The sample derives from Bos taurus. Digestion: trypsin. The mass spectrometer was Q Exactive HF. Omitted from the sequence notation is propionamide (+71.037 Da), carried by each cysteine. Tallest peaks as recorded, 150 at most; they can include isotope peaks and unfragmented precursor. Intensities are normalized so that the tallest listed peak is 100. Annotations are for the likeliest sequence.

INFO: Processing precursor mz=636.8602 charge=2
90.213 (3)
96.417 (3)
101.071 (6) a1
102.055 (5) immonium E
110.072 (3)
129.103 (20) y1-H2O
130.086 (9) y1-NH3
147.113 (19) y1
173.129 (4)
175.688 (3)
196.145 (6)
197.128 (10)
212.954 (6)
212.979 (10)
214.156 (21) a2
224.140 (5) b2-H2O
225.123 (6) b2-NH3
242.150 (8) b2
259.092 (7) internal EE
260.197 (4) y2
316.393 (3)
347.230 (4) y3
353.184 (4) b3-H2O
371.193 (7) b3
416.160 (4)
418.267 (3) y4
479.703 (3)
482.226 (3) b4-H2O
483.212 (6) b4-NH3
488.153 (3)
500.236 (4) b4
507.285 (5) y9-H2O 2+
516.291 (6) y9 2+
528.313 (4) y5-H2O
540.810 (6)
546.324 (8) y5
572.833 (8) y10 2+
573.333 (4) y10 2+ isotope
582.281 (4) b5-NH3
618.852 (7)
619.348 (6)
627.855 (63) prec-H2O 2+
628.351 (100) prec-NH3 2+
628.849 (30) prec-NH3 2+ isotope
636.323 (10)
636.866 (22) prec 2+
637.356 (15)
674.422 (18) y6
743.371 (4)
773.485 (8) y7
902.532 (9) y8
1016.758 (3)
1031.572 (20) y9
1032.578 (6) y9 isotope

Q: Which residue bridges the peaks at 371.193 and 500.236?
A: The interval measures 129.043 and matches glutamate (E), residue mass 129.043.

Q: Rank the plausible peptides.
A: QLEEVKQASIK
P(correct): 99%

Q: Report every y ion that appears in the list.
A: y1, y2, y3, y4, y5, y6, y7, y8, y9 and y10.

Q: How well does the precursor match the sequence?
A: Computed m/z 636.8615, giving -2.1 ppm error.

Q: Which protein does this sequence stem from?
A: ATP synthase peripheral stalk subunit b, mitochondrial (ATP5PB, P13619), residues 134 to 144 (not unique: other genes encoding it, 1).